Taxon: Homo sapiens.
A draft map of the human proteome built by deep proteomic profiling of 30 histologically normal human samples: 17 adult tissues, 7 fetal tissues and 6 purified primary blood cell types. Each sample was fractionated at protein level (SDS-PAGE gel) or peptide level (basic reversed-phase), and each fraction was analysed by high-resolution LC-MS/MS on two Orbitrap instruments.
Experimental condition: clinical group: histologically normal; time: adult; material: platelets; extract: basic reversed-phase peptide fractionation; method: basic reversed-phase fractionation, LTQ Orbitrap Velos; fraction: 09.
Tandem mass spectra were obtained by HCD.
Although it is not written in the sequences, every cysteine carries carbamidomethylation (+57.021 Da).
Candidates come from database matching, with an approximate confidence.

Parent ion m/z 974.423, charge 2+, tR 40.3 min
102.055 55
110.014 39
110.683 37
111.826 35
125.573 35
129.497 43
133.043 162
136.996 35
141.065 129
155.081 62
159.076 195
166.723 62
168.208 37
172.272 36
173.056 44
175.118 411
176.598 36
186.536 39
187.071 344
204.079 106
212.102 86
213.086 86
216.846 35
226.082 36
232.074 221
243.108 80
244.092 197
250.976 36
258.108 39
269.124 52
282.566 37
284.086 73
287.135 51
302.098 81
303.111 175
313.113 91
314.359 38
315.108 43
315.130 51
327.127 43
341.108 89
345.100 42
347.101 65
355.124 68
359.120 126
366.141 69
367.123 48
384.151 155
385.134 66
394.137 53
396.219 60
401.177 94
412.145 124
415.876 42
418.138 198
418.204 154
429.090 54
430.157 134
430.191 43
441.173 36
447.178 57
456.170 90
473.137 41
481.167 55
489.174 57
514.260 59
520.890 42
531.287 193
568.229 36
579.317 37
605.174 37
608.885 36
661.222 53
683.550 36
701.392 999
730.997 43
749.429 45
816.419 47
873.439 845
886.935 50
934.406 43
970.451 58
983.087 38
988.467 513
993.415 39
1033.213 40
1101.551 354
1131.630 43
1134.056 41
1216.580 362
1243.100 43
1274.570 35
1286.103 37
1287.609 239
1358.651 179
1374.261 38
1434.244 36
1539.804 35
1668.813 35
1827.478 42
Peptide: GEGDACAADIDGDGILNER
Probability: 0.99
Monoisotopic mass: 1946.8276 Da
Intensity explained: 69%
Backbone bonds with an ion: 15 of 18
Species: Homo sapiens
Residues whose order the peaks leave open: G1-E2, G14-I15, N17-E18
Fragment matches:
imm E	102.06
imm C(cam)	133.04
a2	159.08
int(GD)	173.06
y1	175.12
b2	187.07
int(AC-CO)	204.08
b3-H2O	226.08
int(AC)	232.07
b3	244.09
int(AAD)	258.11
int(EGD-H2O)	284.09
y2-NH3	287.14
int(EGD)	302.10
int(ACA)	303.11
b4-H2O	341.11
int(DGDG)	345.10
int(DAC)	347.10
b4	359.12
y3-NH3	401.18
b5-H2O	412.15
int(DACA)	418.14
y3	418.20
b5	430.16
y4-NH3	514.26
y4	531.29
b7	661.22
y6	701.39
y7	816.42
y8	873.44
y9-H2O	970.45
y9	988.47
y10	1101.55
y11	1216.58
y12	1287.61
y13	1358.65